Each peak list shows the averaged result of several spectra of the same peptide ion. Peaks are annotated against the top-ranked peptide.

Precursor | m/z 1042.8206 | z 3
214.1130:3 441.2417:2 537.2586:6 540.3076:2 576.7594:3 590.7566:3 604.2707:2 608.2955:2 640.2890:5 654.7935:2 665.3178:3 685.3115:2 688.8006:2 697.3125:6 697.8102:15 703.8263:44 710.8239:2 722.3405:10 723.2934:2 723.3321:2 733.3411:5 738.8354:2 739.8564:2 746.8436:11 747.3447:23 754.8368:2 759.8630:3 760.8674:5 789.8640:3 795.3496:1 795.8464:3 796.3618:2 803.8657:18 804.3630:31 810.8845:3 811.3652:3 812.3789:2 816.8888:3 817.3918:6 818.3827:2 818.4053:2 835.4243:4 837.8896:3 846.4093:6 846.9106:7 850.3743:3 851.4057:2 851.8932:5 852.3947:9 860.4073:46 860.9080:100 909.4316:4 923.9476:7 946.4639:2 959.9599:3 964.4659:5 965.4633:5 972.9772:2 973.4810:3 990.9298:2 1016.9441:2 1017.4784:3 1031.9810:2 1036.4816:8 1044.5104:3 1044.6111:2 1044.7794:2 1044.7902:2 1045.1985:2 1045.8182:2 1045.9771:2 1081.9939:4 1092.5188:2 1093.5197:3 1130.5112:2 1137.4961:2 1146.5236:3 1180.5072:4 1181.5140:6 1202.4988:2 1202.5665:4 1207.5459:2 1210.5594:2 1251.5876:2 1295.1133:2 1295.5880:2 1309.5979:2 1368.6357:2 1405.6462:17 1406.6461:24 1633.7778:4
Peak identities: 537.2586: y5, 608.2955: y6 +A, 665.3178: y7 +G, 722.3405: y8 +G, 835.4243: y9 +I, 964.4659: y10 +E, 1092.5188: y12 +GA, 1207.5459: y13 +N[Deamidated], 604.2707: y13++, 654.7935: y14++ +T, 1405.6462: y15 +P, 759.8630: y16++ +I, 1633.7778: y17 +N[Deamidated], 817.3918: y17++, 850.3743: b8, 1180.5072: b11 +C[Carbamidomethyl]GI, 590.7566: b11++, 640.2890: b12++ +V, 697.8102: b13++ +N[Deamidated], 747.3447: b14++ +V, 1081.9939: b21++, 1146.5236: b22++ +E, 1295.5880: b26++, 818.4053: y9-NH3, 946.4639: y10-H2O, 1017.4784: y11-H2O, 965.4633: y20-NH3++, 1130.5112: y23-NH3++, 688.8006: b13-H2O++, 738.8354: b14-NH3++, 795.8464: b15-H2O++, 852.3947: b16-H2O++, 1137.4961: b22-H2O++, 723.3321: y8 iso1, 1406.6461: y15 iso1
Interpretation: WLGPHGSDC[Carbamidomethyl]GIVN[Deamidated]VN[Deamidated]IPTN[Deamidated]GAEIGGAFGGEK
Assignment confidence: 0.99
Formula: C136H204N36O47S
Calculated mass: 3125.4400 Da
Order not shown by the fragments: W1-D8, C9-I11, G20-A21, F27-K31

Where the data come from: The sample material stems from Zea mays. Fragmentation | CID.